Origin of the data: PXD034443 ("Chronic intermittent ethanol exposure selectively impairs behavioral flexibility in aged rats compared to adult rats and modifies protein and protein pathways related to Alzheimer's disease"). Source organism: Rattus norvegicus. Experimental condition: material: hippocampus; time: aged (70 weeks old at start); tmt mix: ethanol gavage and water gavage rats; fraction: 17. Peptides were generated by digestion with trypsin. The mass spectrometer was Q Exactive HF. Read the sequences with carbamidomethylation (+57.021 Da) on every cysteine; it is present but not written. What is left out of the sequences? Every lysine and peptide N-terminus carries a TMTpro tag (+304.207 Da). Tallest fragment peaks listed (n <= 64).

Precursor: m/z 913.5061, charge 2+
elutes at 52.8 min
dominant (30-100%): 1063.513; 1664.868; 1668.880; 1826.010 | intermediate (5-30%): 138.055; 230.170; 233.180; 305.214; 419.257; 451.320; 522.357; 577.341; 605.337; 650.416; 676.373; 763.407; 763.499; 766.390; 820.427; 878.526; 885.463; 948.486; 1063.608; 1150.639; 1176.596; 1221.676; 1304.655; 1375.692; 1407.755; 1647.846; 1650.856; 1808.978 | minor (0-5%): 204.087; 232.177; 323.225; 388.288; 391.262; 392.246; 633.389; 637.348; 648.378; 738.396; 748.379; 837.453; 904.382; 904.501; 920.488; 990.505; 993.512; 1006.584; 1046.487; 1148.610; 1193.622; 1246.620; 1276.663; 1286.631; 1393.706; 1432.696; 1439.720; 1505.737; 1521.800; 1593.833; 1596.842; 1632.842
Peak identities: y1 +K (451.320), y2 +A (522.357), y3 +Q (650.416), y4 +L (763.499), y5 +D (878.526), y6 +Q (1006.584), y7 +G (1063.608), y8 +S (1150.639), y9 +A (1221.676), y10 +W (1407.755), b1 +N (419.257), b2 +W (605.337), b3 +A (676.373), b4 +S (763.407), b5 +G (820.427), b6 +Q (948.486), b7 +D (1063.513), b8 +L (1176.596), b9 +Q (1304.655), b10 +A (1375.692), y3-NH3 (633.389), b7-NH3 (1046.487), a1 (391.262), a2 (577.341), a3 (648.378), a6 (920.488), a9 (1276.663), p-H2O 2+ (904.501), p (1826.010), tag ion (305.214)
Peptide: NWASGQDLQAK 0.99
Mods: only the fixed ones
Formula: C68[13C]14H130N18[15N]4O24
Calculated monoisotopic mass: 1824.9979 Da
Matched intensity: 61%
Bond coverage: 10 of 10
From protein: NADH dehydrogenase [ubiquinone] 1 alpha subcomplex subunit 7 (Ndufa7, F7FE81)
Residues: 13-23
Organism: Rattus norvegicus
Observed mass: 1824.998 Da